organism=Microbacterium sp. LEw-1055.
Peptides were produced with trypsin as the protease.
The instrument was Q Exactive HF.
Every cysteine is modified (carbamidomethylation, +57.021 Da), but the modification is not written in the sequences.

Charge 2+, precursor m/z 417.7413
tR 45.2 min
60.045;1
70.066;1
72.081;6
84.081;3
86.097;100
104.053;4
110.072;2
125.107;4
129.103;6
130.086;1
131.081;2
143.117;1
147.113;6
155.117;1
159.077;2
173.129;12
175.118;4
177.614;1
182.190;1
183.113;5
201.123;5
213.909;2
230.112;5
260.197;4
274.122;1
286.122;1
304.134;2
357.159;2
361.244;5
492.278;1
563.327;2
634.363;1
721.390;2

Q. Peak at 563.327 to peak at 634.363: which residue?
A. Gap: 71.036 | Match: alanine (A) | Residue mass: 71.037

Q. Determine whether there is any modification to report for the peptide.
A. None to report.

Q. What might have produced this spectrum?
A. LSAAMTLK [99%]

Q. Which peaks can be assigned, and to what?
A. 60.045 S immonium, 84.081 K-NH3 immonium, 86.097 L/I immonium, 104.053 M immonium, 129.103 y1-H2O, 130.086 y1-NH3, 131.081 int. SA-CO, 147.113 y1, 159.077 int. SA, 173.129 a2, 183.113 b2-H2O, 201.123 b2, 230.112 int. SAA, 260.197 y2, 274.122 int. AAM, 286.122 int. AMT-H2O, 304.134 int. AMT, 361.244 y3, 492.278 y4, 563.327 y5, 634.363 y6, 721.390 y7